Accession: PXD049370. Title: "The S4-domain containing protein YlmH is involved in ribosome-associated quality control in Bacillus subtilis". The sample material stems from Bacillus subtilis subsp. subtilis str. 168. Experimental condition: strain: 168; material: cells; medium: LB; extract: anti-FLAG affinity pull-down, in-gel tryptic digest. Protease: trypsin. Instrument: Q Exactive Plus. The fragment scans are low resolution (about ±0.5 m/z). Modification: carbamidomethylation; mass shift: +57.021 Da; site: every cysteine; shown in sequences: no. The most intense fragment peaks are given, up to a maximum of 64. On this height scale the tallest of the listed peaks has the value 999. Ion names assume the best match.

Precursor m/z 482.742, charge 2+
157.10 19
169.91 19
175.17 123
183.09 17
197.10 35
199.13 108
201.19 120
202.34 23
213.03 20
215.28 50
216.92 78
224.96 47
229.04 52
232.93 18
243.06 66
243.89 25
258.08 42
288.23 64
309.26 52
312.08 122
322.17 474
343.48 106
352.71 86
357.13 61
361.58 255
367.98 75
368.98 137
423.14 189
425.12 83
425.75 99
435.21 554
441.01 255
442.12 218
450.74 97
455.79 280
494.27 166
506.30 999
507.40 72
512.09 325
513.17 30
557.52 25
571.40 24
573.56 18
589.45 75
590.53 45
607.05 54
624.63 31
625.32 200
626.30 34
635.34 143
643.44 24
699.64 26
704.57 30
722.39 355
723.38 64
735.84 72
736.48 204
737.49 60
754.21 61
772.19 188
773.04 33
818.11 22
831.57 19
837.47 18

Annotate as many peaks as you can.
157.10 is y1-H2O, 175.17 is y1, 215.28 is a2, 243.06 is b2, 312.08 is b3-H2O, 322.17 is y2, 352.71 is y6-H2O++, 435.21 is y3, 506.30 is y4, 507.40 is y4 M+1, 625.32 is b6-H2O, 626.30 is b6-H2O M+1, 635.34 is y5, 643.44 is b6, 722.39 is y6, 723.38 is y6 M+1

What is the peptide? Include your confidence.
ELSEALM[Oxidation]R, 99%

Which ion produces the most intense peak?
m/z: 506.30 | Ion: y4 | Description: the last 4 residues (ALMR), charge 1+

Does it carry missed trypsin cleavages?
No, none.

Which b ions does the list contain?
b2 and b6.